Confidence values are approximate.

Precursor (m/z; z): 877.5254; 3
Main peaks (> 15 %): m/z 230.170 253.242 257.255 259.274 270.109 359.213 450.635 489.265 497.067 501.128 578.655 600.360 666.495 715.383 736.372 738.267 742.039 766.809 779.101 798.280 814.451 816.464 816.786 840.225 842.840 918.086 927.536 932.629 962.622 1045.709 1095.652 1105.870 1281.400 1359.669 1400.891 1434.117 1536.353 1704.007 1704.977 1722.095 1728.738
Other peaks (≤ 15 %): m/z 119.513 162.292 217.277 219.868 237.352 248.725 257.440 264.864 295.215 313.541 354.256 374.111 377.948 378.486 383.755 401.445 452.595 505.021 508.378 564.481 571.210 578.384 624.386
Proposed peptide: [TMT6plex]-EIQDVISETDLLLAQK[TMT6plex]K[TMT6plex] - 99%
Modifications: a TMT 6/10/11-plex tag on the N-terminus, a TMT 6/10/11-plex tag on K16 and a TMT 6/10/11-plex tag on K17; Monoisotopic mass: 2629.5511 Da; Mass error: +1.3 ppm; Explained intensity: 25%; Backbone bonds with an ion: 8 of 16; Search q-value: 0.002; Protein: Tektin (MGAL_10B089700, A0A8B6FPY5); Stretches of unproven order: I2-Q3, S7-D10, A14-K17
Peak annotations:
  230.170 whole tag
  359.213 b1
  600.360 b3
  715.383 b4
  814.451 b5
  927.536 b6
  932.629 y4
  1045.709 y5
  1359.669 b10

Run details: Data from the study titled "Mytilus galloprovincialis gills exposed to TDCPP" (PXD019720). Origin (species): Mytilus galloprovincialis. Experimental condition: run type: fraction series; material: gills; mixed conditions: control, solvent control (acetone) and TDCPP 10 µg/L at 7 and 28 days; extract: high pH reversed-phase peptide fraction; fraction: fraction 5. For digestion, trypsin was used. Spectra were acquired on LTQ Orbitrap Elite.